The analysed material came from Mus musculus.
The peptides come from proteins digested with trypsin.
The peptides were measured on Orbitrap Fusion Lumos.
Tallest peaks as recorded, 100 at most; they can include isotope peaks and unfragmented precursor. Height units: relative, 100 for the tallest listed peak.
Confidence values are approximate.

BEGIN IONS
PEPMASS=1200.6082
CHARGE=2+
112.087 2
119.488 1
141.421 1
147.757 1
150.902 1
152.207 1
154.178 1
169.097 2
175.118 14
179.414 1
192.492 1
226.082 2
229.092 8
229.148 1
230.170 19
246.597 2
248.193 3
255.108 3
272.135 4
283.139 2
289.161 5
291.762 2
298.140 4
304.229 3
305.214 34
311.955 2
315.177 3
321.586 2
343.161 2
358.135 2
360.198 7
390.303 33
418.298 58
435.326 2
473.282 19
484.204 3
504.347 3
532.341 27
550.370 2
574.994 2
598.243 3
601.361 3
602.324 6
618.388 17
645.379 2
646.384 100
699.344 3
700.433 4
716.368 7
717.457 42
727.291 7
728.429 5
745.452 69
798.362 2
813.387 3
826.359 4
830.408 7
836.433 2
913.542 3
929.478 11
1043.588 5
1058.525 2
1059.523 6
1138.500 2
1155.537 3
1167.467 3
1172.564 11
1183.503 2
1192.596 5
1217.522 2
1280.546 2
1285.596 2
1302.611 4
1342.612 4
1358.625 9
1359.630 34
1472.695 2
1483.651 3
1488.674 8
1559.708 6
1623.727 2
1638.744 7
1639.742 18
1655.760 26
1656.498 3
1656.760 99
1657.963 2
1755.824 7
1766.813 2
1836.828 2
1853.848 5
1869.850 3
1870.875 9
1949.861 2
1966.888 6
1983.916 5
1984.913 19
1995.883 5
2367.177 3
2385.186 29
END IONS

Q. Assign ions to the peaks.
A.
| m/z | ion |
|---|---|
| 175.118 | y1 +R |
| 289.161 | y2 +N |
| 360.198 | y3 +A |
| 473.282 | y4 +L |
| 602.324 | y5 +E |
| 716.368 | y6 +N |
| 830.408 | y7 +N |
| 929.478 | y8 +V |
| 1058.525 | y9 +E |
| 1172.564 | y10 +N |
| 1358.625 | y12 +GE |
| 1655.760 | y15 +PAE |
| 418.298 | b1 +[TMTpro]-I |
| 532.341 | b2 +N |
| 646.384 | b3 +N |
| 745.452 | b4 +V |
| 913.542 | b6 +PA |
| 272.135 | y2-NH3 |
| 699.344 | y6-NH3 |
| 813.387 | y7-NH3 |
| 1155.537 | y10-NH3 |
| 1638.744 | y15-NH3 |
| 728.429 | b4-NH3 |
| 390.303 | a1 |
| 504.347 | a2 |
| 618.388 | a3 |
| 717.457 | a4 |
| 169.097 | int. PA |
| 229.092 | int. NN |
| 298.140 | int. PAE |
| 343.161 | int. NEV |
| 358.135 | int. NNE |
| 484.204 | int. PAEGE |
| 598.243 | int. PAEGEN |
| 112.087 | imm(R-NH3) |
| 305.214 | intact tag |

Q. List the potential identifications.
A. [TMTpro]-INNVPAEGENEVNNELANR
Probability: 99%

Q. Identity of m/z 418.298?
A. m/z 418.298 is identified as b1, representing the first residue (I), charge 1+.

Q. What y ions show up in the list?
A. y1, y2, y3, y4, y5, y6, y7, y8, y9, y10, y12 and y15.